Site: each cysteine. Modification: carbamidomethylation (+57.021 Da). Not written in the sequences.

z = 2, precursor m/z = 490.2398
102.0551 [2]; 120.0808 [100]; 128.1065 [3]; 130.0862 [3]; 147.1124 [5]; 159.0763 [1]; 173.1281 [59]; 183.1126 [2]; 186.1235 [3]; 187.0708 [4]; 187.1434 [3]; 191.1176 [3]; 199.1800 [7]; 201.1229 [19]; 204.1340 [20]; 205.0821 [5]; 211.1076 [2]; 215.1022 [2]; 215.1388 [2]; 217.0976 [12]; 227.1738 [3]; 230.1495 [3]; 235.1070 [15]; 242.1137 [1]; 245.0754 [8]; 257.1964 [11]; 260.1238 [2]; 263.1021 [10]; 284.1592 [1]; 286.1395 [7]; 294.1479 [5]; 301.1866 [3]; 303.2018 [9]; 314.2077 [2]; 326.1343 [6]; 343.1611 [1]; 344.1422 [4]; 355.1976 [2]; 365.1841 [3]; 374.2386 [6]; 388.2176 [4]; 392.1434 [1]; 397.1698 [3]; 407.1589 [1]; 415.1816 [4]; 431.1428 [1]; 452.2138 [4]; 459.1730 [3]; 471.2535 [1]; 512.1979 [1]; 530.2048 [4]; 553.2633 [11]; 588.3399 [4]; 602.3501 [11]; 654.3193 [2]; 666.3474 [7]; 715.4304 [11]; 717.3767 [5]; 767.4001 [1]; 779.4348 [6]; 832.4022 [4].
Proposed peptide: FDEVDAVGK
Estimated confidence: confident
Modifications: none | Mass error: -0.8 ppm | Matched intensity: 50% | Cleavages seen: 7 of 8 | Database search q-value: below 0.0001 | From protein: Pyruvate, phosphate dikinase (HMPREF9195_01616, A0AA87NSD1) | Position in protein: 264-272 | Observed mass: 978.465 Da | Order not shown by the fragments: V4-D5
What each peak is: imm F at 120.0808; y2 at 204.1340; a2 at 235.1070; b2 at 263.1021; y3 at 303.2018; internal DE at 245.0754; internal VDA at 286.1395; y4 at 374.2386; internal DEV-H2O at 326.1343; y1 at 147.1124; y7 at 717.3767; internal EVDA at 415.1816; y8 at 832.4022; internal DEV at 344.1422; internal DA at 187.0708; y2-H2O at 186.1235; internal DEVD at 459.1730; y1-NH3 at 130.0862; internal VD at 215.1022; imm E at 102.0551; y5-H2O at 471.2535; internal DA-CO at 159.0763; internal DAVG at 343.1611; b3 at 392.1434
Probable second peptide in the scan: SIILTSAM[Oxidation]K (2+, m/z 490.28): b2 at 201.1229; y2 at 294.1479; b3 at 314.2077; y3 at 365.1841; y4 at 452.2138; y5 at 553.2633; y6 at 666.3474; y7 at 779.4348

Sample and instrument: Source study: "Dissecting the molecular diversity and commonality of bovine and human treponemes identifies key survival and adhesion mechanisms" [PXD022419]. Sample conditions: material: cell pellet. The sample was digested using trypsin. The instrument in this experiment was Q Exactive.